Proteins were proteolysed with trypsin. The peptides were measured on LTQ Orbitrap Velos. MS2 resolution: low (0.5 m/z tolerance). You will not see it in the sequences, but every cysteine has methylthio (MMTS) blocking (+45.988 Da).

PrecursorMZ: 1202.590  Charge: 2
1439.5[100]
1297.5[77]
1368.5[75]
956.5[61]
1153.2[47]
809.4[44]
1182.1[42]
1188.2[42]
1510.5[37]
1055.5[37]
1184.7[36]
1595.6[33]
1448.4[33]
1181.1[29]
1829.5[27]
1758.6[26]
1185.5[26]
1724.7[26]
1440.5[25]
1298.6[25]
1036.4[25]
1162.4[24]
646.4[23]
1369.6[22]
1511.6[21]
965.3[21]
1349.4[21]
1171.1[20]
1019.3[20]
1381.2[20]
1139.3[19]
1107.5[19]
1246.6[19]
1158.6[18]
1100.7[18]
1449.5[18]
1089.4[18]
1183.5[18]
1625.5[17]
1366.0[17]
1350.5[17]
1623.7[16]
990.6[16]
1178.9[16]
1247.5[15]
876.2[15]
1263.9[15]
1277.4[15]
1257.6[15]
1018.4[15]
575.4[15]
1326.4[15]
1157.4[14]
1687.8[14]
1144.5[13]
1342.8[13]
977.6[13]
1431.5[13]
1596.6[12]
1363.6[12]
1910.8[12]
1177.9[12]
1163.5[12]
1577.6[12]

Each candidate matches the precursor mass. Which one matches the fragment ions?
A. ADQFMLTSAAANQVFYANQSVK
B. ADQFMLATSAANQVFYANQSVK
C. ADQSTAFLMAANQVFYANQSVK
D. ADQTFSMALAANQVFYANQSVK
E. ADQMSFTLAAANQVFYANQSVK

E, peptide ADQMSFTLAAANQVFYANQSVK. Number of matched b and y ions: 18 for A, 17 for B, 17 for C, 18 for D and 20 for E.

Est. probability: 99%
Peak annotations:
- y5, 575.4
- y6, 646.4
- y7, 809.4
- b8-H2O, 876.2
- y8, 956.5
- b9, 965.3
- b10-H2O, 1018.4
- b10-NH3, 1019.3
- b10, 1036.4
- y9, 1055.5
- b11-H2O, 1089.4
- b11, 1107.5
- y10, 1183.5
- y11, 1297.5
- y11 isotope, 1298.6
- b13, 1349.4
- b13 isotope, 1350.5
- y12, 1368.5
- y12 isotope, 1369.6
- b14-NH3, 1431.5
- y13, 1439.5
- y13 isotope, 1440.5
- b14, 1448.4
- b14 isotope, 1449.5
- y14, 1510.5
- y14 isotope, 1511.6
- b15-H2O, 1577.6
- b15, 1595.6
- b15 isotope, 1596.6
- y15, 1623.7
- y16, 1724.7
- b16, 1758.6
- b17, 1829.5